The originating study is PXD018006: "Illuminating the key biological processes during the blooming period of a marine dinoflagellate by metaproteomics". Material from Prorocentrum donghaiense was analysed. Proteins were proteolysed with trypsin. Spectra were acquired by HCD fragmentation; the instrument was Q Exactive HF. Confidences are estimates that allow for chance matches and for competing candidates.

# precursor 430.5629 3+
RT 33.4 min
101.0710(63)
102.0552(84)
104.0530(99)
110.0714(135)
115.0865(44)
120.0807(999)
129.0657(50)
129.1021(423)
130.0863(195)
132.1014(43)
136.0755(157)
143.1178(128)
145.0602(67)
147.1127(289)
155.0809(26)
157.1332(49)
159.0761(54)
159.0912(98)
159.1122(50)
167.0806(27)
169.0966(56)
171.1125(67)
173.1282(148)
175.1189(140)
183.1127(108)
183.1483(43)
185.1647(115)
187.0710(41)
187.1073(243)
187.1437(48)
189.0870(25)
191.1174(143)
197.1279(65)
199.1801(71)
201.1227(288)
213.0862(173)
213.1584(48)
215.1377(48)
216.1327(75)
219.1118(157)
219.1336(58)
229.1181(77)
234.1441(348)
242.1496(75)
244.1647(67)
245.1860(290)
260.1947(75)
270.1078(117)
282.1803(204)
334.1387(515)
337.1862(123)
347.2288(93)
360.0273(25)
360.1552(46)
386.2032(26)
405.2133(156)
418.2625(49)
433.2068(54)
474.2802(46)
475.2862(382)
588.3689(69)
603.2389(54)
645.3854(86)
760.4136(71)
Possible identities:
  FADVPN(deam)GLGAISK	50%
  FADVPN(deam)GLGALSK	50%
Interpreted peaks for the leading candidate:
101.0710(63) internal GA-CO
102.0552(84) n/a
104.0530(99) n/a
110.0714(135) n/a
115.0865(44) n/a
120.0807(999) Imm-F
129.0657(50) internal GA
129.1021(423) y1-H2O
130.0863(195) y1-NH3
132.1014(43) n/a
136.0755(157) n/a
143.1178(128) internal GL-CO
145.0602(67) n/a
147.1127(289) y1
155.0809(26) n/a
157.1332(49) n/a
159.0761(54) internal AD-CO
159.0912(98) n/a
159.1122(50) n/a
167.0806(27) n/a
169.0966(56) n/a
171.1125(67) internal GL
173.1282(148) n/a
175.1189(140) n/a
183.1127(108) n/a
183.1483(43) n/a
185.1647(115) n/a
187.0710(41) internal AD
187.1073(243) n/a
187.1437(48) n/a
189.0870(25) n/a
191.1174(143) a2
197.1279(65) internal VP
199.1801(71) n/a
201.1227(288) y4-NH3++
213.0862(173) internal PN(deam)
213.1584(48) n/a
215.1377(48) n/a
216.1327(75) y2-H2O
219.1118(157) b2
219.1336(58) n/a
229.1181(77) n/a
234.1441(348) y2
242.1496(75) internal LGA
244.1647(67) n/a
245.1860(290) n/a
260.1947(75) n/a
270.1078(117) internal PN(deam)G
282.1803(204) n/a
334.1387(515) b3
337.1862(123) n/a
347.2288(93) y3
360.0273(25) n/a
360.1552(46) n/a
386.2032(26) n/a
405.2133(156) a4
418.2625(49) y4
433.2068(54) b4
474.2802(46) n/a
475.2862(382) y5
588.3689(69) y6
603.2389(54) n/a
645.3854(86) y7
760.4136(71) y8